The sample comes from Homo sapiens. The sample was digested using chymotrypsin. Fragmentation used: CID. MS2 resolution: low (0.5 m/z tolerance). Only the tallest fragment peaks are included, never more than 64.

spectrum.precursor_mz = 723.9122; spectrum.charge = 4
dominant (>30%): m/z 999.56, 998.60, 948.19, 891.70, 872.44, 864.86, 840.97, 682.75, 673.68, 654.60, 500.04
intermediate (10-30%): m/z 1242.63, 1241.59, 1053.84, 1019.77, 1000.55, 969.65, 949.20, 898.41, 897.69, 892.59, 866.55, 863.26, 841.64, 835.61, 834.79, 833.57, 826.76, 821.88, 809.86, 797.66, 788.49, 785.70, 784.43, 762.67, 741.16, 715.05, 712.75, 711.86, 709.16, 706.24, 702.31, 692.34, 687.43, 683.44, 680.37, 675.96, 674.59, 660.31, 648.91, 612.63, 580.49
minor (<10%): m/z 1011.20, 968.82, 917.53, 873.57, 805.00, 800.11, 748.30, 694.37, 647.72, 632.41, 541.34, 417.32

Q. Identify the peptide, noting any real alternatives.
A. SDVAGLEGAKEALKEAVILPIKFPHLF - almost certain, 99%

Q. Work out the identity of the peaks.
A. 872.44 (b25+++), 864.86 (y24+++), 998.60 (y8), 891.70 (b18++), 948.19 (b19++), 500.04 (y8++), 840.97 (y23+++), 999.56 (y8 13C), 826.76 (y14++ or b24+++), 1241.59 (b13), 660.31 (y5), 788.49 (y6), 762.67 (y13++), 1242.63 (b13 13C), 785.70 (b16++)

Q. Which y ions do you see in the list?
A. y5, y6, y8, y13, y23 and y24.

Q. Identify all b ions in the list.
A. b13, b16, b18, b19 and b25.

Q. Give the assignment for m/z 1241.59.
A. m/z 1241.59, ion b13, the first 13 residues (SDVAGLEGAKEAL), charge 1+.

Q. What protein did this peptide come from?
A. Vacuolar protein sorting-associated protein 4B (VPS4B, O75351), residues 134 to 160.